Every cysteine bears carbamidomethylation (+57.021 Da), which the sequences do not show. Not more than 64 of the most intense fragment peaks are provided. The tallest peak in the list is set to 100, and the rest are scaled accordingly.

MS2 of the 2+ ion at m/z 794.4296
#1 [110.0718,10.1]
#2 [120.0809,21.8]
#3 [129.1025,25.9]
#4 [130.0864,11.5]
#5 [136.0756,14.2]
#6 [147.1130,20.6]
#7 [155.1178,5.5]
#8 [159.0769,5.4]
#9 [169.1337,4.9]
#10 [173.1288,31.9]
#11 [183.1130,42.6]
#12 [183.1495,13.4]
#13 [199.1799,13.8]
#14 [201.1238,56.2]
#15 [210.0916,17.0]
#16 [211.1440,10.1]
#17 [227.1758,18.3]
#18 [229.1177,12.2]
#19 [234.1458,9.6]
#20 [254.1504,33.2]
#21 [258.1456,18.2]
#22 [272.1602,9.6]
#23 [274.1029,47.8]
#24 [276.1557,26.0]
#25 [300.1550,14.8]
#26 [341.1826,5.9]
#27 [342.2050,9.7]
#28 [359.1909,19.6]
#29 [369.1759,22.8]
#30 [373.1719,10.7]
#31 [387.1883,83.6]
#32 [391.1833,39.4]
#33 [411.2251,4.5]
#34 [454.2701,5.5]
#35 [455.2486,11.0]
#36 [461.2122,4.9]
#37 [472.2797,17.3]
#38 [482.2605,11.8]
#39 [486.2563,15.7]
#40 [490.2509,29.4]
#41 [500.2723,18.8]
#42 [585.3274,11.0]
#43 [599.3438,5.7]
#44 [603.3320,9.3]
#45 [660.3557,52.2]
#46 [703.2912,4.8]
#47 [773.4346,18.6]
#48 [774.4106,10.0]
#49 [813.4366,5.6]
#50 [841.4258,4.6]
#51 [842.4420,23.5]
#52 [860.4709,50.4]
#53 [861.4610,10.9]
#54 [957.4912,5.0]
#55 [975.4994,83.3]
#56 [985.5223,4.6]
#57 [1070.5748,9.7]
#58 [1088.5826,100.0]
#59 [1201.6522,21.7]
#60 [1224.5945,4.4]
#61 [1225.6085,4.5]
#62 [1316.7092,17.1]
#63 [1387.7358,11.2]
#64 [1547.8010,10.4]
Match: LSADILDSLGLVDEK, high, 99%
Modified residues: none
Molecular formula: C69H118N16O26
Bond coverage: 13 of 14
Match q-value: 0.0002
Neutral mass: 1586.845 Da
Peak identities: y1 +K at 147.1130; y2 +E at 276.1557; y3 +D at 391.1833; y4 +V at 490.2509; y5 +L at 603.3320; y6 +G at 660.3557; y7 +L at 773.4346; y8 +S at 860.4709; y9 +D at 975.4994; y10 +L at 1088.5826; y12 +DI at 1316.7092; y13 +A at 1387.7358; b2 +LS at 201.1238; b3 +A at 272.1602; b4 +D at 387.1883; b5 +I at 500.2723; b10 at 985.5223; y1-H2O at 129.1025; y1-NH3 at 130.0864; y2-H2O at 258.1456; y3-H2O at 373.1719; y5-H2O at 585.3274; y9-H2O at 957.4912; y10-H2O at 1070.5748; b2-H2O at 183.1130; b3-H2O at 254.1504; b4-H2O at 369.1759; b5-H2O at 482.2605; a2 at 173.1288; a4 at 359.1909; a5 at 472.2797; internal SA at 159.0769; internal IL-CO at 199.1799; internal IL at 227.1758; internal DI at 229.1177; internal SAD at 274.1029; internal ADI at 300.1550; internal DIL at 342.2050

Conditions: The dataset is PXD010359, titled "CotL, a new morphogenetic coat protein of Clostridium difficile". The sample under study is from Clostridioides difficile 630. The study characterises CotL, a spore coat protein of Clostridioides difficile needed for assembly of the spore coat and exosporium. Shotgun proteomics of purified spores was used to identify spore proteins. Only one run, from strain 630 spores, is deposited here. Experimental condition: strain: 630; material: spores; extract: total spore proteins, urea 8 M. enzyme=trypsin. Fragmentation by HCD; spectra measured on Q Exactive HF.